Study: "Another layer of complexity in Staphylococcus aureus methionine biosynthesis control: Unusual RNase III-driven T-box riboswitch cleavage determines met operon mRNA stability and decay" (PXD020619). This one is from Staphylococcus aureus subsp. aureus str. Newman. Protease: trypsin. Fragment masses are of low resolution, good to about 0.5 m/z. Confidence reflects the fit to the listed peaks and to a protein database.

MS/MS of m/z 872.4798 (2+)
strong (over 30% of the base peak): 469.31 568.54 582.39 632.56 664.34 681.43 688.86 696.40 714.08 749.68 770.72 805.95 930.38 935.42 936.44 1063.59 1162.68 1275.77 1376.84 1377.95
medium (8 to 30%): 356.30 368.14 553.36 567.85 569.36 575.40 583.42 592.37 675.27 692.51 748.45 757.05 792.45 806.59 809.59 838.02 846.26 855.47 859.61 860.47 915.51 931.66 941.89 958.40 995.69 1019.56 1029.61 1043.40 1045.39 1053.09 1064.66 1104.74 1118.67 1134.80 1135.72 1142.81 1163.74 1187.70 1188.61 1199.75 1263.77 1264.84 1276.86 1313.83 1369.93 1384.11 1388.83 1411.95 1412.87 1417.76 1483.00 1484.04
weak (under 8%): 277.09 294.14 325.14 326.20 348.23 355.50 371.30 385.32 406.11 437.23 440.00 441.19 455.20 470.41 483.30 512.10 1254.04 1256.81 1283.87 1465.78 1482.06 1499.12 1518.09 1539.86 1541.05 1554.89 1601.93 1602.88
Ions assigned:
mz,ion
368.14,y3
935.42,y8
1063.59,y9
1162.68,y10
1275.77,y11
1388.83,y12
356.30,b3
469.31,b4
582.39,b5
681.43,b6
809.59,b7
1019.56,b9
1134.80,b10
567.85,b10 2+
1263.77,b11
632.56,b11 2+
1376.84,b12
688.86,b12 2+
1539.86,b13
770.72,b13 2+
805.95,b14 2+
592.37,y5-H2O
664.34,b6-NH3
792.45,b7-NH3
470.41,b4 13C
583.42,b5 13C
936.44,y8 13C
1064.66,y9 13C
1163.74,y10 13C
1264.84,b11 13C
1276.86,y11 13C
1377.95,b12 13C
1541.05,b13 13C
Candidate sequences:
- INQIIVKPLDEIYAD 99%
Mods: none
Chemical formula: C80H130N18O25
Calculated mass: 1742.9455 Da
Mass error: -0.2 ppm
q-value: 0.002
Protein: UPF0342 protein NWMN_1737 (NWMN_1737, A6QI27)
Precursor neutral mass: 1742.945 Da
Residues the ladder does not order: I1-Q3, P8-L9